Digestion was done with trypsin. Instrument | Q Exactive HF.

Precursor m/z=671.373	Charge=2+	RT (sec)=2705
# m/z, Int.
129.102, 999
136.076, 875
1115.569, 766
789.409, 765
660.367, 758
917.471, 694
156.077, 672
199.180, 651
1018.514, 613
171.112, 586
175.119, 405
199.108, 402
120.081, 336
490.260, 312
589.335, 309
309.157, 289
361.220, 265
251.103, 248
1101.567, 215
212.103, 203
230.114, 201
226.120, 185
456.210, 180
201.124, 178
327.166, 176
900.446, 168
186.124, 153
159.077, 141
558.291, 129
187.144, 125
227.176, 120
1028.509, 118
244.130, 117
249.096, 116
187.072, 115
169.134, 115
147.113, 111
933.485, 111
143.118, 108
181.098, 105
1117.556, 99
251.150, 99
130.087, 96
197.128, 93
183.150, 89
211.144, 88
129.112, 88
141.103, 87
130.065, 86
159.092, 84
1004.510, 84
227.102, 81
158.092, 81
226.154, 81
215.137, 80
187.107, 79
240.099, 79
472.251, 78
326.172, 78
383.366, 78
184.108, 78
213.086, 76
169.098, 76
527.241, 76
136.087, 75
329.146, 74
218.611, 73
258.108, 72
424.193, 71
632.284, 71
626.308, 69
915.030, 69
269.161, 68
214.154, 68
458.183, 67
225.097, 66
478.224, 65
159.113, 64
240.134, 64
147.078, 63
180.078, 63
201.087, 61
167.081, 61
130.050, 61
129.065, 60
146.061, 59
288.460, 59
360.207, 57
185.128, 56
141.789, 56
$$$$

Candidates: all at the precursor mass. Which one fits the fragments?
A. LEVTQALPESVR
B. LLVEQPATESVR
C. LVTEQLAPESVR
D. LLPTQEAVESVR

D fits best.

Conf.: 99%
What each peak is:
m/z 129.112: imm(R)
m/z 158.092: y1-17
m/z 175.119: y1
m/z 199.180: a2
m/z 227.176: b2
m/z 309.157: int(PTQ-18)
m/z 327.166: int(PTQ)
m/z 329.146: int(QEA)
m/z 361.220: y3
m/z 456.210: int(PTQE)
m/z 472.251: y4-18
m/z 490.260: y4
m/z 558.291: y10(2+)
m/z 589.335: y5
m/z 660.367: y6
m/z 789.409: y7
m/z 900.446: y8-17
m/z 917.471: y8
m/z 1018.514: y9
m/z 1115.569: y10